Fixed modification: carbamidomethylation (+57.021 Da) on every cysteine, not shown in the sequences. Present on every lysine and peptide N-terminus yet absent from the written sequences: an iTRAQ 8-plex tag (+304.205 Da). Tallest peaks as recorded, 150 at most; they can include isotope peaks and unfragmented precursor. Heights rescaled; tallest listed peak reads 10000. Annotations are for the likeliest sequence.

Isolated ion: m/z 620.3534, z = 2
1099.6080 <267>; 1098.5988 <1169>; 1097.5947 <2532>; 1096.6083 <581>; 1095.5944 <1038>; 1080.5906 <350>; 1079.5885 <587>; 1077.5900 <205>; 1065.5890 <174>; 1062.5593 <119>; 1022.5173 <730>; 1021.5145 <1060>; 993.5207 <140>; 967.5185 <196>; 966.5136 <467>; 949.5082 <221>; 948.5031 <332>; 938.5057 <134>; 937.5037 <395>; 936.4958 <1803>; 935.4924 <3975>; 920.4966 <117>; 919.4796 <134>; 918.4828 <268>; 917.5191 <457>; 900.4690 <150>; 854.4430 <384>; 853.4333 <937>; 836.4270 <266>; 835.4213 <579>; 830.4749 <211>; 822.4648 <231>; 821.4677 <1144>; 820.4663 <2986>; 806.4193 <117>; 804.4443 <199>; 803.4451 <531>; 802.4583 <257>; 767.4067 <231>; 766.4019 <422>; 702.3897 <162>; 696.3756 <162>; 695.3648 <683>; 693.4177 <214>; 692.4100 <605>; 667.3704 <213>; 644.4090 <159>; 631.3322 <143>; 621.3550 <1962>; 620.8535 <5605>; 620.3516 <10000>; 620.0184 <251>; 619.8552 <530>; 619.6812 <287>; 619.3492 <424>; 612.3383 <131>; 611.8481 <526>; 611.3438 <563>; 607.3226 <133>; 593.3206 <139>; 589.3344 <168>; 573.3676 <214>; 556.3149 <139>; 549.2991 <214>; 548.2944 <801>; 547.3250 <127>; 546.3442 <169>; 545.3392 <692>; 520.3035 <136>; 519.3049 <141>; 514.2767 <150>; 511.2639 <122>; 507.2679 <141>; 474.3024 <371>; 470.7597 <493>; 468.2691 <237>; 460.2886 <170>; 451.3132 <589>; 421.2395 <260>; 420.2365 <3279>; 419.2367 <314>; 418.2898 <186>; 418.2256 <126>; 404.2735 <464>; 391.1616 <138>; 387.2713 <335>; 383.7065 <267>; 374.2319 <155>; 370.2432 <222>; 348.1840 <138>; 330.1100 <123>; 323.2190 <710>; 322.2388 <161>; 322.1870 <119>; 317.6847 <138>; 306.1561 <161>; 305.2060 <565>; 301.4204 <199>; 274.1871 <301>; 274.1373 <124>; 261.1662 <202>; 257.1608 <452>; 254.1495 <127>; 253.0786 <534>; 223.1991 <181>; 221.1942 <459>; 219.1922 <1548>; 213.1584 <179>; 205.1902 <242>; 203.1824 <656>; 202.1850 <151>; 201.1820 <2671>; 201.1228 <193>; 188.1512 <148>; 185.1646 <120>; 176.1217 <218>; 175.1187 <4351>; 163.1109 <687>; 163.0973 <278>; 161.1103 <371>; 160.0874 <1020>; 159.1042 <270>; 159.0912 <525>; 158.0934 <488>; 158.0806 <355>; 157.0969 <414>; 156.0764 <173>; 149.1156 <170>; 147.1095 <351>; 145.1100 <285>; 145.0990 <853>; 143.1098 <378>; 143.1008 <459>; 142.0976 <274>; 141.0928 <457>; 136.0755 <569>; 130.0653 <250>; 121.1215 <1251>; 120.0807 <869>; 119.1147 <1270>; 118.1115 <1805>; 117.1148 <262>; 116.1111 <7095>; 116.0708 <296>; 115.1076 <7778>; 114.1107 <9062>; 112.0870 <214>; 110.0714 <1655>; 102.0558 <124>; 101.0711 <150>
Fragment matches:
  101.0711 Q immonium
  112.0870 R-NH3 immonium
  114.1107 reporter
  115.1076 reporter
  116.1111 reporter
  117.1148 reporter
  118.1115 reporter
  119.1147 reporter
  121.1215 reporter
  158.0934 y1-NH3
  175.1187 y1
  176.1217 y1 isotope
  257.1608 y2-NH3
  274.1871 y2
  370.2432 y3-NH3
  387.2713 y3
  420.2365 b1
  421.2395 b1 isotope
  474.3024 y4
  545.3392 y5
  546.3442 y5 isotope
  548.2944 b2
  549.2991 b2 isotope
  611.3438 precursor-H2O++
  611.8481 precursor-H2O++ isotope
  620.3516 precursor++
  620.8535 precursor++ isotope
  621.3550 precursor++ 2nd isotope
  667.3704 a3
  692.4100 y6
  693.4177 y6 isotope
  695.3648 b3
  766.4019 b4
  767.4067 b4 isotope
  802.4583 y7-H2O
  803.4451 y7-NH3
  804.4443 y7-NH3 isotope
  820.4663 y7
  821.4677 y7 isotope
  822.4648 y7 2nd isotope
  835.4213 b5-H2O
  836.4270 b5-H2O isotope
  853.4333 b5
  854.4430 b5 isotope
  948.5031 b6-H2O
  949.5082 b6-H2O isotope
  966.5136 b6
  967.5185 b6 isotope
  1065.5890 b7
Sequence: DQFASLVR
Reliability: 99%
Mods: only the fixed ones
Elemental formula: C48[13C]7H90N15[15N]O16
Precursor mass error: -0.3 ppm
Matched intensity: 61%
Species: Penaeus vannamei
Precursor neutral mass: 1238.692 Da
Residues whose order the peaks leave open: none

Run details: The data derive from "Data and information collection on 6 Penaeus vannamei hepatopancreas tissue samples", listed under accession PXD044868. Taxon: Penaeus vannamei. Hepatopancreas protein extraction, iTRAQ labelling of pooled subgroups (3 per group), LC-MS/MS on a Q Exactive HF. Sample details: material: hepatopancreas; treatment: white spot syndrome virus infection; time: 12 h post infection. Proteins were cut into peptides with trypsin. The peptides were measured on Q Exactive HF.